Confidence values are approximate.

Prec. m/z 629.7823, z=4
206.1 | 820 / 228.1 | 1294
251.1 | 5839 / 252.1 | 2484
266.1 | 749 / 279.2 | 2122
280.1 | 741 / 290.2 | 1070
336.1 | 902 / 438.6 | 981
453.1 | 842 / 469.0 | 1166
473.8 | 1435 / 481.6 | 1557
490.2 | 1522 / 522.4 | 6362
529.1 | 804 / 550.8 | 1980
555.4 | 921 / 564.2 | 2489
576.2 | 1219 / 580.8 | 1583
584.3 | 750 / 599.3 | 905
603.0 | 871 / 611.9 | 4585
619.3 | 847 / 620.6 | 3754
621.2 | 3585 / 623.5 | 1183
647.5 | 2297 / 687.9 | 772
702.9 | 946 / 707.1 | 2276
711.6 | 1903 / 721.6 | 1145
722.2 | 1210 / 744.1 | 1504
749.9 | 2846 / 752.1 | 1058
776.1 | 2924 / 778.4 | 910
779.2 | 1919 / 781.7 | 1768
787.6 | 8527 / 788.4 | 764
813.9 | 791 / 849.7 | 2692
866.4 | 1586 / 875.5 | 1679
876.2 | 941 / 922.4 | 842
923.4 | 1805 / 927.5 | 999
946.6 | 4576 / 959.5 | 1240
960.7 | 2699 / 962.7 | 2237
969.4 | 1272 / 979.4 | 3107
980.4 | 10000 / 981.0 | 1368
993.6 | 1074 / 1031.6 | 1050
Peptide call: TTTSSC(cam)EGAAEQAAGDRGDGGHVGPK
Certainty: fairly high
Modified residues: carbamidomethylation on C6 | Monoisotopic mass: 2515.0994 Da | Precursor error: +0.3 ppm | Backbone bonds with an ion: 5 of 25 | Species: Mus musculus | Stretches of unproven order: T1-E7, G8-A10, E11-Q12, A14-D16, R17-K26
Ions assigned: y10 = 979.4; y13 2+ +AGD = 611.9; y14 2+ +A = 647.5; y16 2+ +EQ = 776.1; y19 2+ +GAA = 875.5; y19 3+ = 584.3; y15 2+ or b15 2+ = 711.6

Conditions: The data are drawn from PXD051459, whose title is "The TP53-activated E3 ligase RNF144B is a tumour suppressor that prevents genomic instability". Sample: Mus musculus. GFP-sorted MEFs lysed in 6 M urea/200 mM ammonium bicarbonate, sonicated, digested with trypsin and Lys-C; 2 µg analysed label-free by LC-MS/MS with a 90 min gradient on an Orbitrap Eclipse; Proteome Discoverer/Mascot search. Recorded for this sample: material: oncogene-expressing (E1A, HRas G12V) mouse embryonic fibroblasts; genotype: Rnf144b knockdown (shRNA); medium: DMEM with 10% FBS. Proteins were digested with trypsin. The instrument in this experiment was Orbitrap Eclipse; ions were fragmented by HCD. Fragment m/z values are accurate only to about 0.5.